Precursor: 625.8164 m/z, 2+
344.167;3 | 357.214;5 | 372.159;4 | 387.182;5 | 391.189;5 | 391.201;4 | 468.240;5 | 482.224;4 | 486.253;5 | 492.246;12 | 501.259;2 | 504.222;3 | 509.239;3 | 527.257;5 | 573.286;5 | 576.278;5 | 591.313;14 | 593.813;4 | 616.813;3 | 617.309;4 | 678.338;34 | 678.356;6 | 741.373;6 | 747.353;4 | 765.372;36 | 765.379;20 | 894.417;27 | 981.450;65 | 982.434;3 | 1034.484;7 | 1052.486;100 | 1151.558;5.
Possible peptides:
#1 VVASESSVTSER 0.99
PTMs: none | Elemental formula: C50H87N15O22 | Intensity explained: 85% | Cleavages seen: 9 of 11
Marked peaks:
344.167;3 = ? | 357.214;5 = b4 | 372.159;4 = ? | 387.182;5 = ? | 391.189;5 = y3 | 391.201;4 = ? | 468.240;5 = b5-H2O | 482.224;4 = y9-H2O(2+) | 486.253;5 = b5 | 492.246;12 = y4 | 501.259;2 = ? | 504.222;3 = ? | 509.239;3 = ? | 527.257;5 = ? | 573.286;5 = b6 | 576.278;5 = y11(2+) | 591.313;14 = y5 | 593.813;4 = ? | 616.813;3 = p-H2O(2+) | 617.309;4 = p-NH3(2+) | 678.338;34 = y6 | 678.356;6 = ? | 741.373;6 = b8-H2O | 747.353;4 = y7-H2O | 765.372;36 = y7 | 765.379;20 = ? | 894.417;27 = y8 | 981.450;65 = y9 | 982.434;3 = ? | 1034.484;7 = y10-H2O | 1052.486;100 = y10 | 1151.558;5 = y11.

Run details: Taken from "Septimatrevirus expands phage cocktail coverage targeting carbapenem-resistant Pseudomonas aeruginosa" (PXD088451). Septimatrevirus and Pbunavirus phages were isolated and characterized for host range against carbapenem-resistant Pseudomonas aeruginosa, cytotoxicity and cocktail stability. Proteomics was used to characterize a purified phage preparation (virion proteins); a single run is deposited. The protease here was trypsin. What were the spectra measured on? timsTOF HT.